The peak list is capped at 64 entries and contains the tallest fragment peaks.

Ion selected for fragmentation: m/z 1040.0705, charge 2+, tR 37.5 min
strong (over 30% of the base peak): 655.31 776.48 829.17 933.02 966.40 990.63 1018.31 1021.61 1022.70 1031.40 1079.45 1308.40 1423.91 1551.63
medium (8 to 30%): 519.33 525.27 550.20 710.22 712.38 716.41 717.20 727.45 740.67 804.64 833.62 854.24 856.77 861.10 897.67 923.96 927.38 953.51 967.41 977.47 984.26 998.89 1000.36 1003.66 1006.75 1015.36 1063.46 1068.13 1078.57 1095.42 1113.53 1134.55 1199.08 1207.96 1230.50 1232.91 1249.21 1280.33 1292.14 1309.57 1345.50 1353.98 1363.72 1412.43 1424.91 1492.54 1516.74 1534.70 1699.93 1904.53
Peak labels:
y6: 716.41
y7: 829.17
y8: 966.40
y9: 1079.45
y11: 1308.40
y11^2: 655.31
y12: 1423.91
y12^2: 712.38
y13: 1551.63
y13^2: 776.48
y15^2: 897.67
y16^2: 933.02
b9: 1000.36
b10: 1113.53
b12: 1363.72
b13: 1492.54
y13-NH3: 1534.70
b8-H2O: 854.24
b10-H2O: 1095.42
b12-H2O: 1345.50
precursor-H2O^2: 1031.40
y8 13C: 967.41
y11 13C: 1309.57
y12 13C: 1424.91
Suggested sequence: LTAELQDTKLHLEGQQVR - 0.99
Modifications: none
Error: +6.9 ppm
Intensity explained: 49%
Bond coverage: 10 of 17
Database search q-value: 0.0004
Residues whose order the peaks leave open: L1-T2, E4-L5, T8-K9, G14-R18

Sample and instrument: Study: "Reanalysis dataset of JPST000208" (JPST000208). Material from Homo sapiens was analysed. Recorded for this sample: material: cultured cells; health: colorectal cancer; mixed cell lines: SW480 (non-metastatic) and SW620 (metastatic). The proteins had been digested by trypsin. Spectra were acquired on LTQ Orbitrap Velos. Fragment m/z values are accurate only to about 0.5.